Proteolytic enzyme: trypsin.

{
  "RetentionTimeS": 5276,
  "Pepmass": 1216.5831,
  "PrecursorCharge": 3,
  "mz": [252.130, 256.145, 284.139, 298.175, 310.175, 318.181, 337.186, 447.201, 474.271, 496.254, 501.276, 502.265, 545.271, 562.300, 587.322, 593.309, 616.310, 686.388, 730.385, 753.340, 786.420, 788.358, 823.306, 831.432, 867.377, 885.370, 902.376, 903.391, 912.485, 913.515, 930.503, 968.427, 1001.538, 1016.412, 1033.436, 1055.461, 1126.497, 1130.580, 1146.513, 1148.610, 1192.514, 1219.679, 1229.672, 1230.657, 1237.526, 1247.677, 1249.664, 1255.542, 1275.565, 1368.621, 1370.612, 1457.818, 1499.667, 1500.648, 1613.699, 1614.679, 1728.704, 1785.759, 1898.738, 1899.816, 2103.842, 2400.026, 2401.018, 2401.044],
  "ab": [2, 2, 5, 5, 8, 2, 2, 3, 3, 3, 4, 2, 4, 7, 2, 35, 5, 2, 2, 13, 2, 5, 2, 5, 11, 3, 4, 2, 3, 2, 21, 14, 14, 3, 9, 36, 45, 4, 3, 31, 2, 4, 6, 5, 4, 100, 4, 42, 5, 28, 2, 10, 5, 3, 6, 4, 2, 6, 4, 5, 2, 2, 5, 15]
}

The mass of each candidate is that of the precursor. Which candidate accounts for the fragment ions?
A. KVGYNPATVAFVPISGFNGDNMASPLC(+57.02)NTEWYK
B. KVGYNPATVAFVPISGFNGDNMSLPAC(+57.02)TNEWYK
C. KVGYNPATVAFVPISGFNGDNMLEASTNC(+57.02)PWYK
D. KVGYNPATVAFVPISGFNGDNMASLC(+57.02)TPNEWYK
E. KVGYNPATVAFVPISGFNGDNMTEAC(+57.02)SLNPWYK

KVGYNPATVAFVPISGFNGDNMLEASTNC(+57.02)PWYK, option C. How many b and y ions does each candidate match? 18 for A, 18 for B, 24 for C, 18 for D and 19 for E.

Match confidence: firm, 99%
Fragment matches:
1247.677	b12
1126.497	y9
1255.542	y10
1055.461	y8
593.309	y4
1148.610	b11
1368.621	y11
930.503	b9
2401.044	y21
968.427	y7
1001.538	b10
753.340	y5
867.377	y6
1457.818	b14
310.175	y2
562.300	b5
1785.759	y15
1229.672	b12-18
1613.699	y13
831.432	b8
298.175	PIS internal
1230.657	b12-17
616.310	PISGFN internal
1899.816	y16
1499.667	y12
284.139	PW internal
501.276	b10(2+)
1219.679	a12
545.271	b5-17
1237.526	y10-18
496.254	y3
447.201	PWY internal
912.485	b9-18
1192.514	y21-17(2+)
502.265	PISGF internal
730.385	b7
256.145	PW-28 internal
318.181	VAF internal
587.322	PATVAF internal